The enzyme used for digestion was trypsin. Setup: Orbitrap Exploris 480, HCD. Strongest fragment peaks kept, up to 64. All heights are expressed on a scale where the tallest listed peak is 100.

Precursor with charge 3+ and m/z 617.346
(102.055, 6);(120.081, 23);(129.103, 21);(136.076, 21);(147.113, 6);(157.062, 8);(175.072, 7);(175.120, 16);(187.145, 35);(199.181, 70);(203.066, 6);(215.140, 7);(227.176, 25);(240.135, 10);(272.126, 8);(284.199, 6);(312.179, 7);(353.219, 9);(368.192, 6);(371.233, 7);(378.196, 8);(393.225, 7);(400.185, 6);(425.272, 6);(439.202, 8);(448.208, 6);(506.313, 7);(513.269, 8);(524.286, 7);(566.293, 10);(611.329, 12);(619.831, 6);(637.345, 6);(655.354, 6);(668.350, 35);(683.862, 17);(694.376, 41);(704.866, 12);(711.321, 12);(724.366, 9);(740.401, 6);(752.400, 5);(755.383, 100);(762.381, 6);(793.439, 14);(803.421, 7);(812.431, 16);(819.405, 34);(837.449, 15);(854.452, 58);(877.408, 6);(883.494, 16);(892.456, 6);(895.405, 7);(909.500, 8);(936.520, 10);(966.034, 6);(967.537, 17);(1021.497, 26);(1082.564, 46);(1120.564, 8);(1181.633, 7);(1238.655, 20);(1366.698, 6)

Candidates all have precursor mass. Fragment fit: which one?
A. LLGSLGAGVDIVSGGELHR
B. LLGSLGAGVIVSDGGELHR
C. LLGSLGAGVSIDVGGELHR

(A)
Tally of matched b and y ions: 20 for A, 16 for B and 16 for C.

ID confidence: 0.99
Identified fragments: 102.06: imm(E), 175.12: y1, 199.18: a2, 227.18: b2, 272.13: int GVD, 284.20: b3, 312.18: y2, 353.22: b4-H2O, 371.23: b4, 378.20: y7^2, 611.33: y5, 619.83: y12^2, 655.35: y13^2, 668.35: y6, 683.86: y14^2, 740.40: y15^2, 755.38: y7, 803.42: y17-H2O^2, 812.43: y17^2, 854.45: y8, 883.49: b10, 967.54: y9, 1082.56: y10, 1181.63: y11, 1238.66: y12